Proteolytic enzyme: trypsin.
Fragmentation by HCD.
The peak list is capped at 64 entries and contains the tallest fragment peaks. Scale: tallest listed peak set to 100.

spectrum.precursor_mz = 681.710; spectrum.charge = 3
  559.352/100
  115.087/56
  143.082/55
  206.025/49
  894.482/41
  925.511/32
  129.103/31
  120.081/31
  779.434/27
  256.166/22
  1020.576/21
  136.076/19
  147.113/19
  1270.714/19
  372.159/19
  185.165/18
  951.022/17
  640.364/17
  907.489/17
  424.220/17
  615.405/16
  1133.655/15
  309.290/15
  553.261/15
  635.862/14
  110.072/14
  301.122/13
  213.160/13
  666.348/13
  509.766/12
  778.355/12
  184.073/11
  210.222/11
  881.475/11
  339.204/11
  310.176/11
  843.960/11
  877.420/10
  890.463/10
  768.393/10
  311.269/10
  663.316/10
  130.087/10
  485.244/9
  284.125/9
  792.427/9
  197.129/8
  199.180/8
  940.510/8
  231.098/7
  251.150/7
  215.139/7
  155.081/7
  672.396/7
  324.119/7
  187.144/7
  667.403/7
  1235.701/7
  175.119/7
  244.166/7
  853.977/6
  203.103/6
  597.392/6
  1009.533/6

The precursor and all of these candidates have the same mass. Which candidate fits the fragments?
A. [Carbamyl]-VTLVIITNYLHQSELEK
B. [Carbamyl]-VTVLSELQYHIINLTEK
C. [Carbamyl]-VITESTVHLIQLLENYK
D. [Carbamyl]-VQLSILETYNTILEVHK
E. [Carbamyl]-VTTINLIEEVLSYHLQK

Best fit: C
Matched fragment ions of the b and y series: 4 for A, 3 for B, 16 for C, 3 for D and 3 for E.

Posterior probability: 99%
Labelled peaks: 147.113 [y1], 310.176 [y2], 424.220 [y3], 553.261 [y4], 666.348 [y5], 779.434 [y6], 907.489 [y7], 1020.576 [y8], 1133.655 [y9], 1270.714 [y10], 635.862 [y10^2+], 843.960 [y14^2+], 894.482 [y15^2+], 951.022 [y16^2+], 143.082 [b1], 256.166 [b2], 129.103 [y1-18], 130.087 [y1-17], 890.463 [y7-17], 339.204 [b3-18], 115.087 [a1], 187.144 [int. IT-28], 197.129 [int. IT-18], 203.103 [int. TE-28], 215.139 [int. IT], 231.098 [int. TE], 251.150 [int. HL], 110.072 [imm H], 136.076 [imm Y]